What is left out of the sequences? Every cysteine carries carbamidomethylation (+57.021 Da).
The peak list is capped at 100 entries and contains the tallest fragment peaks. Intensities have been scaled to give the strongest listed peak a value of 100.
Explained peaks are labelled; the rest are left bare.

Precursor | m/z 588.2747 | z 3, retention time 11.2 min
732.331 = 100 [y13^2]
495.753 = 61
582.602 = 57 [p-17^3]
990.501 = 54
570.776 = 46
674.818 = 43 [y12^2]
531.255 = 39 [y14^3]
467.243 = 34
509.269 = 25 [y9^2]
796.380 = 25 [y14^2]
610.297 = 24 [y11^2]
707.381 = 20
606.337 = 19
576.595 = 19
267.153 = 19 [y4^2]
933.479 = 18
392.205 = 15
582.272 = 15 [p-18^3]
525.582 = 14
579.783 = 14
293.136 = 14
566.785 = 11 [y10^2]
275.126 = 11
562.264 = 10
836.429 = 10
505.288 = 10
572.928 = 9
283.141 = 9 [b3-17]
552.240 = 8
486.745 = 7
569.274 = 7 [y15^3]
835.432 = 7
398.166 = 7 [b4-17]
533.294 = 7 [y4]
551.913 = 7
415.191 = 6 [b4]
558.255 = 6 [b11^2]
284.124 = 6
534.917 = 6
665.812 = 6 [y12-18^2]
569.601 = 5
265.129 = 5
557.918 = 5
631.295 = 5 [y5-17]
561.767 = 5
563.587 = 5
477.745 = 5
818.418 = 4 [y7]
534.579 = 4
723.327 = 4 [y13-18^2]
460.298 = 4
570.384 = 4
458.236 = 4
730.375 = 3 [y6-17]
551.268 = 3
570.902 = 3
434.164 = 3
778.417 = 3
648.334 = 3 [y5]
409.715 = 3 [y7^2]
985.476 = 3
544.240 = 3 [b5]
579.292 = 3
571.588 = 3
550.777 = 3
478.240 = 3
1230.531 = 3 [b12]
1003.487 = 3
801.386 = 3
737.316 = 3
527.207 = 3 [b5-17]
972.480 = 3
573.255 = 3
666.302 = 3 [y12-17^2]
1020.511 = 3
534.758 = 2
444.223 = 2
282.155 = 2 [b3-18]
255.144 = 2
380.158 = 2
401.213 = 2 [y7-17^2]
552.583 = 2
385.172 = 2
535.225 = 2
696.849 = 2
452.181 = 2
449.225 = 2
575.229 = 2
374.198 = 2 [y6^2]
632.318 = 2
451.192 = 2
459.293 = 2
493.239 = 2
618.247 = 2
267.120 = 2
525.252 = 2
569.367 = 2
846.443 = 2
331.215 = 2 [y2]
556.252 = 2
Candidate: GNKDESDQAAVDAMRR (secure)
Modified residues: none; Molecular formula: C68H115N25O28S; Monoisotopic mass: 1761.8064 Da; Precursor mass error: -2.3 ppm; Share of listed intensity explained: 45%; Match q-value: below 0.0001; From protein: Fructose-1,6-bisphosphatase (glpX, Q1D3Z7); Protein positions: 27-42; Organism: Myxococcus xanthus; Residues the ladder does not order: Q8-A9, A13-M14

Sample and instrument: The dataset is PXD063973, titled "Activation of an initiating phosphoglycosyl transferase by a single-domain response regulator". In terms of species, the sample is from Myxococcus xanthus DK 1622. Sample details: strain: DK1622 background; material: cells. The proteins underwent trypsin digestion. Measured on Orbitrap Exploris 480 (HCD).